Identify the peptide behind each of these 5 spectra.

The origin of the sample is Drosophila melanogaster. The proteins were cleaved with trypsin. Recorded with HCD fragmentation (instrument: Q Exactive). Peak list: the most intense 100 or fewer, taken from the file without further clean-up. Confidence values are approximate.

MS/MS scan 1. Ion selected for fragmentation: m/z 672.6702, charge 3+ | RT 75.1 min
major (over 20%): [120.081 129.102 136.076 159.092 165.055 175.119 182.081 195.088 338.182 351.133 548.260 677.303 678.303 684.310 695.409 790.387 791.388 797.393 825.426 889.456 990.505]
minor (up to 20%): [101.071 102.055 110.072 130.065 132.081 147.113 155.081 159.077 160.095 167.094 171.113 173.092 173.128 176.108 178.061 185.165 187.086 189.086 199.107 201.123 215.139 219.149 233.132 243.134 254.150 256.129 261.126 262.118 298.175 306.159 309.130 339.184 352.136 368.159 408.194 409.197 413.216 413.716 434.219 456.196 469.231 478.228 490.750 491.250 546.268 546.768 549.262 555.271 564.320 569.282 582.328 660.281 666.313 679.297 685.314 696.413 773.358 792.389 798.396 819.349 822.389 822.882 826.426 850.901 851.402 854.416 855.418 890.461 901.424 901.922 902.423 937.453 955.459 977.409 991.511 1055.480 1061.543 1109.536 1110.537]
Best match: GHNFLDLGTATVLENQMR
ID confidence: 0.99
Labelled peaks: 175.119 [y1], 306.159 [y2], 434.219 [y3], 548.260 [y4], 677.303 [y5], 790.387 [y6], 889.456 [y7], 990.505 [y8], 1061.543 [y9], 195.088 [b2], 309.130 [b3], 456.196 [b4], 569.282 [b5], 684.310 [b6], 797.393 [b7], 854.416 [b8], 955.459 [b9], 660.281 [y5-NH3], 773.358 [y6-NH3], 937.453 [b9-H2O], 469.231 [b9-H2O^2+], 1109.536 [b11-H2O], 555.271 [b11-H2O^2+], 167.094 [a2], 155.081 [TA-H2O internal], 159.077 [GT internal], 171.113 [LG internal], 173.092 [TA internal], 173.128 [TV-CO internal], 201.123 [TV internal], 215.139 [LE-CO internal], 243.134 [LE internal], 262.118 [NF internal], 101.071 [imm. Q], 102.055 [imm. E], 110.072 [imm. H], 120.081 [imm. F], 549.262 [y4 M+1], 678.303 [y5 M+1], 685.314 [b6 M+1], 791.388 [y6 M+1], 792.389 [y6 M+2], 798.396 [b7 M+1], 855.418 [b8 M+1], 890.461 [y7 M+1], 991.511 [y8 M+1], 1110.537 [b11-H2O M+1]

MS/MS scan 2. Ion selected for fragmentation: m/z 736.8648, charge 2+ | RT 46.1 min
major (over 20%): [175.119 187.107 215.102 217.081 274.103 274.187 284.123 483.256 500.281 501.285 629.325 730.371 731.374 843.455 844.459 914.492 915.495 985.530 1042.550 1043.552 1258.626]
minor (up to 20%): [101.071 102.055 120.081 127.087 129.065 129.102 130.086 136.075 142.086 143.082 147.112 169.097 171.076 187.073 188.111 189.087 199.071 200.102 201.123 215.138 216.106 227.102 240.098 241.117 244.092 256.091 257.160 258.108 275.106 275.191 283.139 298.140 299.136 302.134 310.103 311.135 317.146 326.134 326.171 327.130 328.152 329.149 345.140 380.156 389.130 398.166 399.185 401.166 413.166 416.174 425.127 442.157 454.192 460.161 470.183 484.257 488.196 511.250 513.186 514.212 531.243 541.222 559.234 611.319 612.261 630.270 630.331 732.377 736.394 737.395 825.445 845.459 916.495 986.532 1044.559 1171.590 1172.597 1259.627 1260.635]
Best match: DVSEGAALTEPEVR
ID confidence: 0.99
Labelled peaks: 175.119 [y1], 274.187 [y2], 500.281 [y4], 629.325 [y5], 730.371 [y6], 843.455 [y7], 914.492 [y8], 985.530 [y9], 1042.550 [y10], 1171.590 [y11], 1258.626 [y12], 215.102 [b2], 302.134 [b3], 488.196 [b5], 559.234 [b6], 630.270 [b7], 257.160 [y2-NH3], 483.256 [y4-NH3], 611.319 [y5-H2O], 825.445 [y7-H2O], 284.123 [b3-H2O], 413.166 [b4-H2O], 470.183 [b5-H2O], 541.222 [b6-H2O], 612.261 [b7-H2O], 187.107 [a2], 531.243 [a6], 101.071 [GA-CO internal], 129.065 [GA internal], 143.082 [AA internal], 187.073 [EG internal], 189.087 [SE-CO internal], 199.071 [SE-H2O internal], 200.102 [GAA internal], 215.138 [LT internal], 217.081 [SE internal], 227.102 [EP internal], 240.098 [EGA-H2O internal], 256.091 [SEG-H2O internal], 258.108 [EGA internal], 274.103 [SEG internal], 326.171 [PEV internal], 328.152 [TEP internal], 345.140 [SEGA internal], 102.055 [imm. E], 188.111 [a2 M+1], 216.106 [b2 M+1], 275.106 [SEG internal M+1], 275.191 [y2 M+1], 484.257 [y4-NH3 M+1], 501.285 [y4 M+1], 630.331 [y5 M+1], 731.374 [y6 M+1], 732.377 [y6 M+2], 844.459 [y7 M+1], 845.459 [y7 M+2], 915.495 [y8 M+1], 916.495 [y8 M+2], 986.532 [y9 M+1], 1043.552 [y10 M+1], 1044.559 [y10 M+2], 1172.597 [y11 M+1], 1259.627 [y12 M+1], 1260.635 [y12 M+2]

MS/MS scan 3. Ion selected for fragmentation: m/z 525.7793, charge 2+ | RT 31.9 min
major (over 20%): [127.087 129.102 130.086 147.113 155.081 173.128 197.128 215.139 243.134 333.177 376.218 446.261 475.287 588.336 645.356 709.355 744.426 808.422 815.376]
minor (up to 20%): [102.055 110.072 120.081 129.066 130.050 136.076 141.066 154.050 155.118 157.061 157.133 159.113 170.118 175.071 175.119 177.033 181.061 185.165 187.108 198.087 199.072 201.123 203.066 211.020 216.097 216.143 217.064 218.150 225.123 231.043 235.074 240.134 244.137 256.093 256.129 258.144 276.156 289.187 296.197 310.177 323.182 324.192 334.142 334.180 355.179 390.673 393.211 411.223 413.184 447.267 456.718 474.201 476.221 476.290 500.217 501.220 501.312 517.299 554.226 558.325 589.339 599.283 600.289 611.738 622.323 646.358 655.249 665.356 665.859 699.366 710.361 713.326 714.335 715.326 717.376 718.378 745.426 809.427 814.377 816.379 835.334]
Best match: ELVSM(+15.99)VSAAK
ID confidence: 0.99
Labelled peaks: 147.113 [y1], 218.150 [y2], 289.187 [y3], 376.218 [y4], 475.287 [y5], 622.323 [y6], 709.355 [y7], 355.179 [y7^2+], 808.422 [y8], 243.134 [b2], 129.102 [y1-H2O], 130.086 [y1-NH3], 201.123 [y2-NH3], 558.325 [y6-CH4SO], 645.356 [y7-CH4SO], 323.182 [y7-CH4SO^2+], 744.426 [y8-CH4SO], 225.123 [b2-H2O], 324.192 [b3-H2O], 411.223 [b4-H2O], 102.055 [a1], 215.139 [a2], 240.134 [VSA-H2O internal], 258.144 [VSA internal], 334.142 [VSM(+15.99) internal], 216.143 [a2 M+1], 244.137 [b2 M+1], 476.290 [y5 M+1], 646.358 [y7-CH4SO M+1], 710.361 [y7 M+1], 745.426 [y8-CH4SO M+1], 809.427 [y8 M+1]

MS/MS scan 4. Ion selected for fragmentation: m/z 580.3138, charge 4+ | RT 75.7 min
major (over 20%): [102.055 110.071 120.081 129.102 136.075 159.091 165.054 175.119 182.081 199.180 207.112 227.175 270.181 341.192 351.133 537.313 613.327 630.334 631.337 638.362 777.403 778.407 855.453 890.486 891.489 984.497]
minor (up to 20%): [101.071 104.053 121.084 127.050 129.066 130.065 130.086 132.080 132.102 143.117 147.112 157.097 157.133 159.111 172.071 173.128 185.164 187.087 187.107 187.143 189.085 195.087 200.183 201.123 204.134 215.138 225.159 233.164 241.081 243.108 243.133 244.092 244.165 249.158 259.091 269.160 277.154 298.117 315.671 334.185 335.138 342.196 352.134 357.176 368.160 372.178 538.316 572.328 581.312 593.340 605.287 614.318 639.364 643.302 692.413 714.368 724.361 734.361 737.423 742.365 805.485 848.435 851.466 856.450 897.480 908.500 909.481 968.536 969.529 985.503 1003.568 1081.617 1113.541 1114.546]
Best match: IIEELRDVLEEAGNVTPVHGK
ID confidence: 0.99
Labelled peaks: 147.112 [y1], 204.134 [y2], 341.192 [y3], 537.313 [y5], 269.160 [y5^2+], 638.362 [y6], 737.423 [y7], 851.466 [y8], 908.500 [y9], 227.175 [b2], 968.536 [b8], 1081.617 [b9], 129.102 [y1-H2O], 130.086 [y1-NH3], 187.107 [y2-NH3], 890.486 [y9-H2O], 199.180 [a2], 243.108 [AGN internal], 334.185 [PVH internal], 372.178 [IEE internal], 102.055 [imm. E], 110.071 [imm. H], 200.183 [a2 M+1], 342.196 [y3 M+1], 538.316 [y5 M+1], 639.364 [y6 M+1], 891.489 [y9-H2O M+1]

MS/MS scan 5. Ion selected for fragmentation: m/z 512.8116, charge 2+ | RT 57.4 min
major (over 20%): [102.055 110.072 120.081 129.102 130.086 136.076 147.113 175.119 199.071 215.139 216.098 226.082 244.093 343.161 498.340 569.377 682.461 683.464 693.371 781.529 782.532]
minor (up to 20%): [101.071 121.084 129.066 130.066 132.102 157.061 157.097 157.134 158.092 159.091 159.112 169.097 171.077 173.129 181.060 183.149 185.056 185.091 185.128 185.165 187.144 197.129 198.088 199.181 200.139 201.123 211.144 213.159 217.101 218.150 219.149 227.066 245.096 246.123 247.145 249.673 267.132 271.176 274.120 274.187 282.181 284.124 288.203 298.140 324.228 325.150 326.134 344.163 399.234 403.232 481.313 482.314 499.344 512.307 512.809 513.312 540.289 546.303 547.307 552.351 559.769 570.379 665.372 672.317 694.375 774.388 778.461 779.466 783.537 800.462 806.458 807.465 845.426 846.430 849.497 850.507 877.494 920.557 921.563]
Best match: NEVLAPLLR
ID confidence: 0.99
Labelled peaks: 175.119 [y1], 288.203 [y2], 498.340 [y4], 249.673 [y4^2+], 569.377 [y5], 682.461 [y6], 781.529 [y7], 244.093 [b2], 343.161 [b3], 158.092 [y1-NH3], 271.176 [y2-NH3], 481.313 [y4-NH3], 552.351 [y5-NH3], 226.082 [b2-H2O], 227.066 [b2-NH3], 325.150 [b3-H2O], 326.134 [b3-NH3], 216.098 [a2], 512.809 [precursor^2+], 282.181 [LAP internal], 324.228 [PLL internal], 102.055 [imm. E], 217.101 [a2 M+1], 245.096 [b2 M+1], 344.163 [b3 M+1], 482.314 [y4-NH3 M+1], 499.344 [y4 M+1], 513.312 [precursor^2+ M+1], 570.379 [y5 M+1], 683.464 [y6 M+1], 782.532 [y7 M+1], 783.537 [y7 M+2]